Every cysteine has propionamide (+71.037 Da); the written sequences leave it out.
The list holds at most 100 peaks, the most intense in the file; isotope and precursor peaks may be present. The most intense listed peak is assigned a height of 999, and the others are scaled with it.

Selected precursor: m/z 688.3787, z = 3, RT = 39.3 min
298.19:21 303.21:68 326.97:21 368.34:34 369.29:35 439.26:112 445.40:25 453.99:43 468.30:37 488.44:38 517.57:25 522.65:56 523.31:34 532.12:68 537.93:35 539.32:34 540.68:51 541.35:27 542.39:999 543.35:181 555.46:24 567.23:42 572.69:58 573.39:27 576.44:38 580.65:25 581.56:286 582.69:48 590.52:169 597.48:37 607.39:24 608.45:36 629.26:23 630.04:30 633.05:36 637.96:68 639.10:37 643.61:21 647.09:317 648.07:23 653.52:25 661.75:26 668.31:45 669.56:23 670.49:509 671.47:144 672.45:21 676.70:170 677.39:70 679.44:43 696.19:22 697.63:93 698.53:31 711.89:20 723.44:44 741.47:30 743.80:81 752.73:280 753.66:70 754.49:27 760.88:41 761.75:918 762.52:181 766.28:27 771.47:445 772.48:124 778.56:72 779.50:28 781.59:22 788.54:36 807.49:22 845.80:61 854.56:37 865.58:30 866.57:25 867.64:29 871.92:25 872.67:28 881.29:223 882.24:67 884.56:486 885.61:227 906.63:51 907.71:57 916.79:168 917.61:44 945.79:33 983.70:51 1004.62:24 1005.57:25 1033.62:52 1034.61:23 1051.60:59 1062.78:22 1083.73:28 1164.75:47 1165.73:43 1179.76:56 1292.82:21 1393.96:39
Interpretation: KPAAAPAEAVSSVITQPAAAGR - 0.99
PTMs: none | Monoisotopic mass: 2062.1171 Da | Backbone bonds with an ion: 13 of 21 | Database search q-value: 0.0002 | Neutral mass: 2062.114 Da
What each peak is: 303.21 [y3]; 368.34 [b4]; 439.26 [b5]; 445.40 [y5]; 542.39 [y6]; 543.35 [y6 M+1]; 581.56 [b13-H2O^2]; 590.52 [b13^2]; 607.39 [b7]; 647.09 [b14^2]; 670.49 [y7]; 671.47 [y7 M+1]; 697.63 [b15^2]; 752.73 [b16-H2O^2]; 761.75 [b16^2]; 771.47 [y8]; 772.48 [y8 M+1]; 807.49 [b9]; 881.29 [b19^2]; 884.56 [y9]; 885.61 [y9 M+1]; 906.63 [b10]; 916.79 [b20^2]; 983.70 [y10]; 1179.76 [b13]; 1292.82 [b14]

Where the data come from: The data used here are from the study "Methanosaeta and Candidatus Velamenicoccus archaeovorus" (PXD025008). Experimental condition: run type: fraction series; organism: Methanosaeta and Candidatus Velamenicoccus archaeovorus (enrichment culture); material: cells; medium: methanogenic medium with limonene as carbon source; extract: 10 000 S pellet (10kS cells); fraction: gel slice 04. Digestion: trypsin. Acquisition details: instrument LTQ Orbitrap Velos, fragmentation CID. MS2 resolution: low (0.5 m/z tolerance).